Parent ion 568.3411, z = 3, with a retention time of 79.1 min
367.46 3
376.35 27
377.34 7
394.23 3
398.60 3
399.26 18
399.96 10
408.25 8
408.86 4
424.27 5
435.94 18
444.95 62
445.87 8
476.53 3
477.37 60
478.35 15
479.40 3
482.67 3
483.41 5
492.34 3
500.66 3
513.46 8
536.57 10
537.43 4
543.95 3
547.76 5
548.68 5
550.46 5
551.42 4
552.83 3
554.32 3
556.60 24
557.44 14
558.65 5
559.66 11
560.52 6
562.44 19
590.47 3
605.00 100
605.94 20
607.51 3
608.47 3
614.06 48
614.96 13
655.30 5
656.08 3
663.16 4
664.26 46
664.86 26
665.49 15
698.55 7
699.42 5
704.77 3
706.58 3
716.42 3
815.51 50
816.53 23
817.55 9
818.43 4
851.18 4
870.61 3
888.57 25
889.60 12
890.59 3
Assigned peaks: y1 376.35 | y2 477.37 | y3 590.47 | y7 888.57 | y7++ 444.95 | b7 815.51 | b12++ 614.06 | b13++ 664.26 | y7-H2O++ 435.94 | b7-H2O++ 399.26 | b12-H2O++ 605.00 | parent-H2O+++ 562.44 | y1 isotope 377.34 | y2 isotope 478.35 | b7 isotope 816.53 | y7 isotope 889.60
Best hit: [TMT6plex]-GTALGSVPGGSITK[TMT6plex]
Certainty: very high
Modifications: a TMT 6/10/11-plex tag on the N-terminus and a TMT 6/10/11-plex tag on K14
Chemical formula: C69[13C]8H133N17[15N]2O23
Precursor error: -0.9 ppm
Explained intensity: 63%
Backbone bonds with an ion: 4 of 13
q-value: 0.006
From protein: Nuclear receptor corepressor 2 (NCOR2, Q9Y618)
Residues: 1197-1210
Precursor neutral mass: 1702.001 Da

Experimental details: The biological material was derived from Homo sapiens. Recorded for this sample: material: GFP-trap pulldown from cultured cells; treatment: GFP-trap pull-down; method: TMT 10plex, high-pH fractionated, SPS-MS3, Proteome Discoverer result file. Enzyme used for proteolysis: trypsin. Fragmentation was carried out by CID. Fragment masses are of low resolution, good to about 0.5 m/z.